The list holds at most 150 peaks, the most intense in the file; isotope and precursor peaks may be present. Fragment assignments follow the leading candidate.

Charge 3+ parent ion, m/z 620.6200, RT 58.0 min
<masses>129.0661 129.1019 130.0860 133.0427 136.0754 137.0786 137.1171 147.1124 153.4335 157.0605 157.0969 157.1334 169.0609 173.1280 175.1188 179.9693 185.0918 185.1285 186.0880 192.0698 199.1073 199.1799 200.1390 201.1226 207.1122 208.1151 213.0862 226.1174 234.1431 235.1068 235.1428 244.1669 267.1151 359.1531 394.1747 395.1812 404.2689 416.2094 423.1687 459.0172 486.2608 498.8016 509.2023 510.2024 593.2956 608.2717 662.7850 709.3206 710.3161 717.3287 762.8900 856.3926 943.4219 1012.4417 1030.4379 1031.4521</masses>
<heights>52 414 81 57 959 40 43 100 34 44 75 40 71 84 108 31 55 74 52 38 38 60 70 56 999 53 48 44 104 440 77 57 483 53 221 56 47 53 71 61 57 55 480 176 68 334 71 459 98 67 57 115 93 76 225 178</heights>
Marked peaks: y1 at 147.11; y2 at 234.14; y3 at 394.17; y4 at 509.20; y5 at 608.27; y6 at 709.32; y7 at 856.39; y8 at 943.42; y1-H2O at 129.10; y1-NH3 at 130.09; Imm-C(cam) at 133.04; y3 iso1 at 395.18; y4 iso1 at 510.20
Interpretation: [Carbamyl]-QAFVGQ[Deamidated]KNSFTVDC[Carbamidomethyl]SK (less likely, 30%); or [Carbamyl]-QAFVGQKN[Deamidated]SFTVDC[Carbamidomethyl]SK (less likely, 30%); or [Carbamyl]-Q[Deamidated]AFVGQKNSFTVDC[Carbamidomethyl]SK (less likely, 20%); or [Carbamyl]-QAFVGQKNSFTVDC[Carbamidomethyl]SK with an M+1 precursor (less likely, 10%)
Source protein: Filamin-C (FLNC, Q14315) | Residues: 2647-2662 | Taxon: Homo sapiens | Neutral mass: 1858.838 Da

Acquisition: Sample species: Homo sapiens. Recorded for this sample: material: cultured cells; fraction: HILIC fraction 13. Precursor fragmentation: HCD.